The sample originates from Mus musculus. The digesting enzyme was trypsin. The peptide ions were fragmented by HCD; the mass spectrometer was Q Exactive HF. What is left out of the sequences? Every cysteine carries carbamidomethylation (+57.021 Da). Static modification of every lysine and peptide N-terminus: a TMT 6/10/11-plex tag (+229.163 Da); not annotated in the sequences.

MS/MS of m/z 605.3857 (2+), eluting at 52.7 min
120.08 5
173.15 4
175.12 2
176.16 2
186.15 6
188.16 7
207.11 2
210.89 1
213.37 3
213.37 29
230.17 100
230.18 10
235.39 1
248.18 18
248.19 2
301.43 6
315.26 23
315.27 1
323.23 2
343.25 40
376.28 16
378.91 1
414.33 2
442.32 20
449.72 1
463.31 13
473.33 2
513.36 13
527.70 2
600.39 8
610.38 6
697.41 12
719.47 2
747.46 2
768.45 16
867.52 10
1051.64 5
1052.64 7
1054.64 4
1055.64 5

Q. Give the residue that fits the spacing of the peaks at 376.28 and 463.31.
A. The separation is 87.03, consistent with serine (S) at residue mass 87.03.

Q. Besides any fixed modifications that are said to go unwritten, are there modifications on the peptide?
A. No, none.

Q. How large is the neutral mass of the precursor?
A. Applying (m/z − 1.00728) × 2 yields 1208.757 Da.

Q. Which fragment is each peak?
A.
* 230.17 = cleaved tag
* 343.25 = b1+
* 315.26 = a1+
* 442.32 = b2+
* 768.45 = y5+
* 376.28 = y1+
* 513.36 = b3+
* 463.31 = y2+
* 697.41 = y4+
* 867.52 = y6+
* 600.39 = b4+
* 610.38 = y3+
* 120.08 = imm(F)
* 414.33 = a2+
* 719.47 = a5+
* 747.46 = b5+

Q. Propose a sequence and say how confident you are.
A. IVASFSK
Confidence in the match: 0.99